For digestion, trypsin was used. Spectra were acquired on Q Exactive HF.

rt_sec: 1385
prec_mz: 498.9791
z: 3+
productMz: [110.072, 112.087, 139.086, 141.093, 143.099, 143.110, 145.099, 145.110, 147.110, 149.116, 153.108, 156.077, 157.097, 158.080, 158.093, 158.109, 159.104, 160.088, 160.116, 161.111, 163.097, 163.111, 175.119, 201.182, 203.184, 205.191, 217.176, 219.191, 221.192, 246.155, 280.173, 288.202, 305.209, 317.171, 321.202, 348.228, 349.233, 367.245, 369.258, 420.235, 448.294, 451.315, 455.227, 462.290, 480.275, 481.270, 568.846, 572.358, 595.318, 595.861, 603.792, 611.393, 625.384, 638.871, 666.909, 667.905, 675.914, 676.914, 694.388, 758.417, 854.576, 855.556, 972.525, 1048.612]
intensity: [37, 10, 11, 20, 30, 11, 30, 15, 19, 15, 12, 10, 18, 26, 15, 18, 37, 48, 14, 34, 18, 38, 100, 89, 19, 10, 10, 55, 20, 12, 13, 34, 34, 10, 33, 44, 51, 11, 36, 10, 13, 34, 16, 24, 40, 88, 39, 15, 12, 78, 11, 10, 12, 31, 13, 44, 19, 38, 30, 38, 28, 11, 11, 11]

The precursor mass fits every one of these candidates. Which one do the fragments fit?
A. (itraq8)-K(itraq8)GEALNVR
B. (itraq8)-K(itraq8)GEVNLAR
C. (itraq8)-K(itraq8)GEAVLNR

Candidate B.

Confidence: very strong
Fragment matches:
175.119	y1
246.155	y2
572.358	y5
758.417	y7
369.258	b1++
462.290	b3++
568.846	b5++
625.384	b6++
158.093	y1-NH3
112.087	imm. R-NH3